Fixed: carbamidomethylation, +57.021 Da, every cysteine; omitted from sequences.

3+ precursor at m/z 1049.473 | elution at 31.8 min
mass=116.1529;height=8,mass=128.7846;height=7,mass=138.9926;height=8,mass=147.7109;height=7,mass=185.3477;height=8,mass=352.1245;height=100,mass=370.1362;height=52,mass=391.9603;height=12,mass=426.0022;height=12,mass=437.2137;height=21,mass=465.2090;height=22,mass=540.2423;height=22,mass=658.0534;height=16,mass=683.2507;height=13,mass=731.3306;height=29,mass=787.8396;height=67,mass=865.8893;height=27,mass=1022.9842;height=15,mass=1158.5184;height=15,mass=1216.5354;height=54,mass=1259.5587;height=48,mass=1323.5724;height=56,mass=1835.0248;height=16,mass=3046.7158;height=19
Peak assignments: y6 = 731.3306; y15++ = 787.8396; y16++ +R = 865.8893; y19++ +NTV = 1022.9842; y22++ +GVD = 1158.5184; y24++ +SD = 1259.5587; y26++ +GA = 1323.5724; y8-NH3++ = 465.2090; b4-NH3 = 370.1362; b6-NH3 = 540.2423
Match: QGNSLGASDGVDNTVRPGDQGSSSQPNSEER with an M+1 precursor
P(correct): 0.55
Competing matches: anything else (0.45)
Measured neutral mass: 3145.397 Da (M+1 peak)

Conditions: The sample was taken from Homo sapiens. Protease for the digest: trypsin. The technique used to fragment the peptides was HCD.